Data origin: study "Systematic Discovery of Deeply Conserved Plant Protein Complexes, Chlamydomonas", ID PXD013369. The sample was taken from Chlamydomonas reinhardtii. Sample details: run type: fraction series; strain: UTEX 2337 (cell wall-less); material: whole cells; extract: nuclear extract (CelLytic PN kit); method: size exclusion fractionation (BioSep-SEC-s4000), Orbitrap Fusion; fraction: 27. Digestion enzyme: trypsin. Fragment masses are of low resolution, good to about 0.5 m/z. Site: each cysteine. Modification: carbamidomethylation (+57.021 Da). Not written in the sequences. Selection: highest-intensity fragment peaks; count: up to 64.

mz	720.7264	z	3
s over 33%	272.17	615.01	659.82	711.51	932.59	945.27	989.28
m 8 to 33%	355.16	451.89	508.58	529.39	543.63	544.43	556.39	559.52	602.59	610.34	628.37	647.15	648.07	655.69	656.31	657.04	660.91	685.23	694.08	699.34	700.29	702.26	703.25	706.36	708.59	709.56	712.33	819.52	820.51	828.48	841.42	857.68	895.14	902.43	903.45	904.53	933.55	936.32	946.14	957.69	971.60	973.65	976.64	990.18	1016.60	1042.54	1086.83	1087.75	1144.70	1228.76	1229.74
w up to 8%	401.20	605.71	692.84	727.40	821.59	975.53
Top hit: RYAVSELLPDSTTVVKEPR
How sure: 0.99
Other candidates: none in contention
Modifications: none | Theoretical neutral mass: 2159.1586 Da | Cleavages seen: 10 of 18 | Neutral mass: 2159.157 Da | Residues the ladder does not order: R1-E6, P9-D10, S11-T12, P18-R19
Explained peaks: 272.17 [y2], 401.20 [y3], 529.39 [y4], 605.71 [y11-H2O^2], 615.01 [y11^2], 628.37 [y5], 706.36 [b6], 708.59 [b13-H2O^2], 727.40 [y6], 819.52 [b7], 820.51 [b7 iso1], 828.48 [y7], 904.53 [a8], 932.59 [b8], 933.55 [b8 iso1], 945.27 [b17^2], 1016.60 [y9], 1144.70 [b10], 1228.76 [y11], 1229.74 [y11 iso1]